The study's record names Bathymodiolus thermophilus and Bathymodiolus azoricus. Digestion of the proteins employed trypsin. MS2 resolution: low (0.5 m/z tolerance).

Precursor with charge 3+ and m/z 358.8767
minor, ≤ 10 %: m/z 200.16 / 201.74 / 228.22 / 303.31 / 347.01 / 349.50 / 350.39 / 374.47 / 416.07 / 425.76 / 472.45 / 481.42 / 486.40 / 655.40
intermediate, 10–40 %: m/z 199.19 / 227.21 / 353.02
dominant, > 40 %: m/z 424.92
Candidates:
* LITTEDVKR, 99%
Backbone bonds with an ion: 3 of 8 | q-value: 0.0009
Annotated peaks:
ion	m/z
a2	199.19
y3++	201.74
b2	227.21
p-H2O+++	353.02
y7++	424.92
y8-H2O++	472.45
y8++	481.42